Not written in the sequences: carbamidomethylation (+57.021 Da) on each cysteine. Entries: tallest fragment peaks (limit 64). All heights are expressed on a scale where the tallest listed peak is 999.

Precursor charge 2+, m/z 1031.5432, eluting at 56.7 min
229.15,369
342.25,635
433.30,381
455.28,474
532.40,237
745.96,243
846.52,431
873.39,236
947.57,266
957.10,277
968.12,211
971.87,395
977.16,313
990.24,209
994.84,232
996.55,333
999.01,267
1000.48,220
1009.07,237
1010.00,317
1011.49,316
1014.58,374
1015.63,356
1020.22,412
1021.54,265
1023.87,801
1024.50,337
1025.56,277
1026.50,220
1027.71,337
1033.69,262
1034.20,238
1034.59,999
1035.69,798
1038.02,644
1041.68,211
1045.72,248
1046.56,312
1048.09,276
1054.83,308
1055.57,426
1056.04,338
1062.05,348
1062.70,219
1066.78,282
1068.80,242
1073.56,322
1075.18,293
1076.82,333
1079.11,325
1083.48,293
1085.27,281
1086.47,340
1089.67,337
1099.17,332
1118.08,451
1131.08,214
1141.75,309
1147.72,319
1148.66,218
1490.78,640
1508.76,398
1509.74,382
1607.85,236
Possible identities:
* DLILVDDMISTGGSIVNATK | 99%
Mods: none; Formula: C88H152N22O32S; Monoisotopic mass: 2061.0664 Da; Matched intensity: 30%; Bond coverage: 10 of 19; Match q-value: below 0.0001; Organism: Nitrosopumilus maritimus
Peak identities:
mz,ion
229.15,b2
342.25,b3
433.30,y4
455.28,b4
532.40,y5
745.96,y15-H2O(2+)
846.52,y9
947.57,y10
1000.48,a9
1034.59,y11
1035.69,y11 13C
1147.72,y12
1148.66,y12 13C
1508.76,y15
1509.74,y15 13C
1607.85,y16

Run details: Organism: Nitrosopumilus maritimus SCM1. Sample conditions: strain: SCM1; material: whole cells; medium: trace metal clean medium with 1 mM ammonia. Peptides were generated by digestion with trypsin. Instrument: Orbitrap Fusion. Fragment m/z values are accurate only to about 0.5.